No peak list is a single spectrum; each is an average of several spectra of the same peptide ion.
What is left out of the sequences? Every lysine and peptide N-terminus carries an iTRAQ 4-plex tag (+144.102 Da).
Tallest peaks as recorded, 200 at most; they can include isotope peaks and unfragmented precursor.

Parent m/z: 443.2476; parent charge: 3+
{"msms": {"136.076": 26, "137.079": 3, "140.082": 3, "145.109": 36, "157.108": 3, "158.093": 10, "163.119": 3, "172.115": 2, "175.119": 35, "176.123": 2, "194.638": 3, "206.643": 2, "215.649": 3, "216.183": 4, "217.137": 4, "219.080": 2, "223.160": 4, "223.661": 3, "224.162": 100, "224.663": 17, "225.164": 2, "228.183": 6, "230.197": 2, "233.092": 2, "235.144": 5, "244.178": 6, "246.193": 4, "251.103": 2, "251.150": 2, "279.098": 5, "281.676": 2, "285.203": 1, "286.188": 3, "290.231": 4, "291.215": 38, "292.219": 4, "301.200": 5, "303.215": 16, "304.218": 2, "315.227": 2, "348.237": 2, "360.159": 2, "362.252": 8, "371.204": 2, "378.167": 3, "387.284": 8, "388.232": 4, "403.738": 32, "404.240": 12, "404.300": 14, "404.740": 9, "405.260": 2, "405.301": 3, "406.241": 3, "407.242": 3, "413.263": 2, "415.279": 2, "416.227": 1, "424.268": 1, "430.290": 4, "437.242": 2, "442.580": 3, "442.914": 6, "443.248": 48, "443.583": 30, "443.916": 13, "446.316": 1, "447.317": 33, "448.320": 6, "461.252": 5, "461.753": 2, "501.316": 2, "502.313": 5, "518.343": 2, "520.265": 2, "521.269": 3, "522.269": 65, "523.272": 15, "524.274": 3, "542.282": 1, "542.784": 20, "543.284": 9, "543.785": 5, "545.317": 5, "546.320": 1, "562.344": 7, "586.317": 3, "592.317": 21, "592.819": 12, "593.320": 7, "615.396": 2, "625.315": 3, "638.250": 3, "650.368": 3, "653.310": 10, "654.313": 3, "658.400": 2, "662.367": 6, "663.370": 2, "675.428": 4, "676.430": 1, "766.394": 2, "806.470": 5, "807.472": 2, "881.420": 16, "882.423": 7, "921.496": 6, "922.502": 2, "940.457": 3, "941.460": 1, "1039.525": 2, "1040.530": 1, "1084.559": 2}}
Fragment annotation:
y1+ +R 175.119
y2+ +K 447.317
y2++ 224.162
y3+ +D 562.344
y3++ 281.676
y4+ +I 675.428
y5+ +M 806.470
y5++ 403.738
y6+ +D 921.496
y6++ 461.252
y7+ +Y 1084.559
y7++ 542.784
b1+ +V 244.178
b2+ +Y 407.242
b3+ +D 522.269
b4+ +M 653.310
b5+ +I 766.394
b6+ +D 881.420
y1-H2O+ 157.108
y1-NH3+ 158.093
y2-NH3+ 430.290
y2-NH3++ 215.649
y3-NH3+ 545.317
y4-NH3+ 658.400
a1+ 216.183
a4+ 625.315
parent-H2O+++ 437.242
parent+++ 443.248
internal YD-CO 251.103
internal YD 279.098
internal DMI 360.159
internal DK 388.232
internal IDK 501.316
imm. Y 136.076
intact tag 145.109
imm. Y iso1 137.079
y1+ iso1 176.123
y2++ iso1 224.663
y2++ iso2 225.164
y5++ iso1 404.240
y5++ iso2 404.740
parent+++ iso1 443.583
parent+++ iso2 443.916
y2+ iso1 448.320
y6++ iso1 461.753
b3+ iso1 523.272
b3+ iso2 524.274
y7++ iso1 543.284
y7++ iso2 543.785
y3-NH3+ iso1 546.320
b4+ iso1 654.313
y4+ iso1 676.430
y5+ iso1 807.472
b6+ iso1 882.423
y6+ iso1 922.502
Peptide call: VYDMIDKR (99%)
Modified residues: only the fixed ones; Elemental formula: C53[13C]6H98N14[15N]2O16S; Calculated monoisotopic mass: 1326.7209 Da; Matched intensity: 72%

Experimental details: Organism(s): Plasmodium falciparum. Frag. method: HCD.